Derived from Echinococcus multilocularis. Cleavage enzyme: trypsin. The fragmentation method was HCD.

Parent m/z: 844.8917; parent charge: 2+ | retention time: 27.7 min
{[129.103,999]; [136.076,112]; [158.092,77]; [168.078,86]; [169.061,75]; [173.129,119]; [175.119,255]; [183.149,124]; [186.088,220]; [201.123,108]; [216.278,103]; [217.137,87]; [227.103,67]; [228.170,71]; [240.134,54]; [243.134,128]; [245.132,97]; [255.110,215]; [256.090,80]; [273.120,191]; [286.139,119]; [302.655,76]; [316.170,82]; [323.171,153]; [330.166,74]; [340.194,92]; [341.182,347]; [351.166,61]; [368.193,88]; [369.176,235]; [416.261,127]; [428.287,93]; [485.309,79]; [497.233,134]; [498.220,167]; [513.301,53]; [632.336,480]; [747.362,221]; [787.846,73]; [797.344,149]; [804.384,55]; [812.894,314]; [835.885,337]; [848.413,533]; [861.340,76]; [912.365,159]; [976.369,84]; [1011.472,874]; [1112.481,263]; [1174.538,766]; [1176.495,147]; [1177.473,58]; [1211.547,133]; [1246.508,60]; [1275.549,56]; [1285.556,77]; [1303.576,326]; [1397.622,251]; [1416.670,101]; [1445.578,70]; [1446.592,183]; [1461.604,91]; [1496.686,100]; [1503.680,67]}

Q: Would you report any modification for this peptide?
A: No, there is none to report.

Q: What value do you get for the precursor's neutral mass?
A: 1687.769 Da = 2 × (m/z − 1.00728).

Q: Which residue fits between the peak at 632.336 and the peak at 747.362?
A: The match is aspartate (D): gap 115.026, residue mass 115.027.

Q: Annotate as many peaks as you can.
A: y_1 +R = 175.119; y_3 +QI = 416.261; y_5 +SE = 632.336; y_6 +D = 747.362; y_7 +T = 848.413; y_8 +Y = 1011.472; y_9 +Y = 1174.538; y_10 +E = 1303.576; y_11 +L = 1416.670; y_12 +S = 1503.680; b_2 +QG = 186.088; b_3 +S = 273.120; y_10-H2O = 1285.556; b_2-H2O = 168.078; b_2-NH3 = 169.061; b_3-H2O = 255.110; b_3-NH3 = 256.090; b_4-H2O = 368.193; b_4-NH3 = 369.176; b_5-H2O = 497.233; b_5-NH3 = 498.220; a_2 = 158.092; parent-H2O^2 = 835.885; SL-CO internal = 173.129; SL internal = 201.123; LE internal = 243.134; SLE internal = 330.166; immonium Y = 136.076

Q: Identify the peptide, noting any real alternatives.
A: QGSLEYYTDSEQIR (near certain)
Looks chimeric with: KVGEVTVDMMYGGM[+15.9949]R (2+), giving b_2 = 228.170; b_5 = 513.301; y_7 = 861.340; y_8 = 976.369; y_11 = 1275.549